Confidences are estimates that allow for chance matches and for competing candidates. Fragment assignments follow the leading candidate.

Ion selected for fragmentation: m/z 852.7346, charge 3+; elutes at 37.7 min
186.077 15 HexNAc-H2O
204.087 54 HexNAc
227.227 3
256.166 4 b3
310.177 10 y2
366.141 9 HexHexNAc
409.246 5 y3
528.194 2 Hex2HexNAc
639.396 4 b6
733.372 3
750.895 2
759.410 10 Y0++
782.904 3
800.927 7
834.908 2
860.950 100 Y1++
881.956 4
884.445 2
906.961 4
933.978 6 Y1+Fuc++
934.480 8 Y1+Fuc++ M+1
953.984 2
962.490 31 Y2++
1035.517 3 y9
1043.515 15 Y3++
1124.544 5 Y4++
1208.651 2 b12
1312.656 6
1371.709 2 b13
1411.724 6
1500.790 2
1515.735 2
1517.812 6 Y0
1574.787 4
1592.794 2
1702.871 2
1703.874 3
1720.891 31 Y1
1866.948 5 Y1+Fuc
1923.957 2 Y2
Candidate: GVVINRPN(+1038.38)GSDVYK 0.90
PTMs: an N-glycan of composition HexNAc2Hex3Fuc1 on N8; Molecular formula: C106H174N22O50; Error: +2.8 ppm; From protein: Legumain (lgmn, Q6NYJ7); Residues: 87-100

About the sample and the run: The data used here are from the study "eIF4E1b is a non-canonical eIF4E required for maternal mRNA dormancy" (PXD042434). This one is from Danio rerio. The enzyme used for digestion was trypsin. Peptides were fragmented with HCD.